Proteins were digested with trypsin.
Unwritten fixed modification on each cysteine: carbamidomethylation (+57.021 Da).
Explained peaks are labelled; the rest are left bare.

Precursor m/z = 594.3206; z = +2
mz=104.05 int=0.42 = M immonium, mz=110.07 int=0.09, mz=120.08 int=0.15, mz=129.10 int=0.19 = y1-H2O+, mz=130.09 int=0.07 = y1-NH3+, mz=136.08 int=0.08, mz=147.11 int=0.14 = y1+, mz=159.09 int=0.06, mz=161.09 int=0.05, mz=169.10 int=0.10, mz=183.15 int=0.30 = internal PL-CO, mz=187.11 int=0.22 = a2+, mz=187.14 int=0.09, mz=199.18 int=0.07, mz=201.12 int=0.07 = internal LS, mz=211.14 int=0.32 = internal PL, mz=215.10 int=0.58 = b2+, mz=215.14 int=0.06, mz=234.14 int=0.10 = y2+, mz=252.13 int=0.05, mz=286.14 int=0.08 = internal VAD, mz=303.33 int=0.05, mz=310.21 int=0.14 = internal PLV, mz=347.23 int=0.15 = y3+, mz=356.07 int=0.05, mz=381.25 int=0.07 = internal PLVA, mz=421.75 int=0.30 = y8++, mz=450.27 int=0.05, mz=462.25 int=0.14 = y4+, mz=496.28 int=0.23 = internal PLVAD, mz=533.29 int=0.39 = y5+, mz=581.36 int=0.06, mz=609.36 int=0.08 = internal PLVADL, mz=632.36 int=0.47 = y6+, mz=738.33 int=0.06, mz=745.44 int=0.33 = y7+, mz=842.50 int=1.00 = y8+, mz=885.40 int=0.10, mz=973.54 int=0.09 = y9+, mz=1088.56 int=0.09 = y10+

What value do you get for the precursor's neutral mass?
1186.627 Da, obtained as 2 × (m/z − 1.00728).

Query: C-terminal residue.
K, that is, lysine.

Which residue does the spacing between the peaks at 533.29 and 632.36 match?
Taking the difference yields 99.07, in agreement with valine (V), residue mass 99.07.

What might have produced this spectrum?
- VDMPLVADLSK	firm, 99%

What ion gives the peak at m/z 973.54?
m/z 973.54 is labelled y9+, which refers to the last 9 residues (MPLVADLSK), charge 1+.

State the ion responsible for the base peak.
Peak at m/z 842.50, assigned y8+: the last 8 residues (PLVADLSK), charge 1+.